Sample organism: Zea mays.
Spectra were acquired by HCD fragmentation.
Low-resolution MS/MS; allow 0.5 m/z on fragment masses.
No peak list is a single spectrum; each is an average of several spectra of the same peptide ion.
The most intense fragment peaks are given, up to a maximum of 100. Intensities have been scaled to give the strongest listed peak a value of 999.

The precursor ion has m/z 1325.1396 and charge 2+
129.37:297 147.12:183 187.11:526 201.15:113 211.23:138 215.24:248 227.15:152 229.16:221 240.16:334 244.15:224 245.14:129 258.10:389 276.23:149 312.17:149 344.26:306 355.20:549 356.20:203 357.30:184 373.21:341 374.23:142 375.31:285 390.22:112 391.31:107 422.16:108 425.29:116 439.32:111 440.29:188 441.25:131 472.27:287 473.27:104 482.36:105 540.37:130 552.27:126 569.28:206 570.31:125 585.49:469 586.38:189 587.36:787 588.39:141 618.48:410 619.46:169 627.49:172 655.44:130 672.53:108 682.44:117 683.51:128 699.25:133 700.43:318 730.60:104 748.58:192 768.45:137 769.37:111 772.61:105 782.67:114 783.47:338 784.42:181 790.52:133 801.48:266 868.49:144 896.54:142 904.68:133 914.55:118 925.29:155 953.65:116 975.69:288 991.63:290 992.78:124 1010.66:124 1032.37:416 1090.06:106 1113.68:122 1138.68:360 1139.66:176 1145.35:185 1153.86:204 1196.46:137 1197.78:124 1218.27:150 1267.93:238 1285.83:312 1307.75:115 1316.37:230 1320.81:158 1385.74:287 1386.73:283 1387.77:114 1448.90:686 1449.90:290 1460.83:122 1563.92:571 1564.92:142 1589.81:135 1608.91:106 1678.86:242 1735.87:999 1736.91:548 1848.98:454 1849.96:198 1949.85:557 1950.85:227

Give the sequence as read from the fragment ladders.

Precursor neutral mass is 2648.265 Da (m/z 1325.1396, charge state 2+).

y series from the C-terminal end, starting value H2O + H+ (19.018):
y1 147.12: +128.10 = K/Q
y2 276.23: +129.11 = E
y3 375.31: +99.08 = V
y5 585.49: +210.18 = possibly L/I + P
y6 748.58: +163.09 = Y
y7 904.68: +156.10 = R
y8 991.63: +86.95 = S
y9 1138.68: +147.05 = F
y10 1285.83: +147.15 = F
y11 1448.90: +163.07 = Y
y12 1563.92: +115.02 = D
y13 1678.86: +114.94 = D
y14 1735.87: +57.01 = G
y15 1848.98: +113.11 = L/I
Last y ion to whole peptide (MH+): 800.29 = a gap, not read here

b fragments, read from the N-terminus, starting with one proton (1.007):
b2 215.24: +214.23 = possibly D + V, or L/I + T
b3 344.26: +129.02 = E
b4 472.27: +128.01 = K/Q
b5 587.36: +115.09 = D
b6 700.43: +113.07 = L/I
b7 801.48: +101.05 = T
b8 914.55: +113.07 = L/I

From these steps alone: [214.23]E(K/Q)DLTLGDDYFFSRY[210.18]VE(K/Q). L = Leu or Ile.

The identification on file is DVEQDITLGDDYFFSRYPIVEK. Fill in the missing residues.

The gap of 214.23 is DV, calculated 214.095.
The gap of 210.18 is PI, calculated 210.137.
Whole peptide: calculated 2648.265 Da, measured 2648.265.

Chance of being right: 0.99
Fragment assignments:
  147.12 y1 +K
  276.23 y2 +E
  375.31 y3 +V
  585.49 y5 +PI
  748.58 y6 +Y
  904.68 y7 +R
  991.63 y8 +S
  1138.68 y9 +F
  1285.83 y10 +F
  1448.90 y11 +Y
  1563.92 y12 +D
  782.67 y12++
  1678.86 y13 +D
  1735.87 y14 +G
  868.49 y14++
  1848.98 y15 +L
  925.29 y15++
  975.69 y16++ +T
  1032.37 y17++ +I
  1153.86 y19++ +QD
  1218.27 y20++ +E
  1267.93 y21++ +V
  215.24 b2 +DV
  344.26 b3 +E
  472.27 b4 +Q
  587.36 b5 +D
  700.43 b6 +I
  801.48 b7 +T
  914.55 b8 +L
  569.28 b5-H2O
  682.44 b6-H2O
  783.47 b7-H2O
  896.54 b8-H2O
  953.65 b9-H2O
  187.11 a2
  1316.37 precursor-H2O++
  473.27 b4 isotope
  586.38 y5 isotope
  588.39 b5 isotope
  992.78 y8 isotope
  1139.66 y9 isotope
  1449.90 y11 isotope
  1564.92 y12 isotope
  1736.91 y14 isotope
  1849.96 y15 isotope